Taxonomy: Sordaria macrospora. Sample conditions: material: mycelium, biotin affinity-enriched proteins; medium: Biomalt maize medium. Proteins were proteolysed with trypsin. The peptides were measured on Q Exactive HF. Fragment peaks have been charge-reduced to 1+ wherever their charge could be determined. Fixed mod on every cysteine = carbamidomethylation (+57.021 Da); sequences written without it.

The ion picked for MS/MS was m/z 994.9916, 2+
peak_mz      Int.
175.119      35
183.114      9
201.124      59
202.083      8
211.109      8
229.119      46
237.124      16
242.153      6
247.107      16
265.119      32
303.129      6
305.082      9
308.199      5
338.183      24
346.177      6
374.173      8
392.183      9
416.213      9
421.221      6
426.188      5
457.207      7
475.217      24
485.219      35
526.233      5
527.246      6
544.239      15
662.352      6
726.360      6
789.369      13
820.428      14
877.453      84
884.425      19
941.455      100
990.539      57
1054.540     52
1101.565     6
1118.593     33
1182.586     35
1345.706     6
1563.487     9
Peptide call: EVYTSNLQLGGTQIM(ox)YR (secure)
Formula: C86H137N23O29S; Theoretical neutral mass: 1987.9673 Da; Precursor mass error: +0.7 ppm; Matched intensity: 88%; Bonds covered: 10 of 16; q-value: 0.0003; Protein: Biotin carboxylase (SMACR_09567, A0A8S8ZG96); Location: 1792-1808; Species: Sordaria macrospora
Fragment assignments: 941.455 y8 | 877.453 y8-CH4SO | 201.124 a2 | 990.539 y9-CH4SO | 1054.540 y9 | 229.119 b2 | 1182.586 y10 | 485.219 y3 | 175.119 y1 | 1118.593 y10-CH4SO | 265.119 int YT | 338.183 y2 | 475.217 b4-H2O | 884.425 y7 | 247.107 int YT-H2O | 237.124 int YT-CO | 820.428 y7-CH4SO | 789.369 b7-H2O | 392.183 b3 | 416.213 int TSNL | 211.109 b2-H2O | 374.173 b3-H2O | 202.083 int SN | 726.360 y5 | 303.129 int TSN | 421.221 y3-CH4SO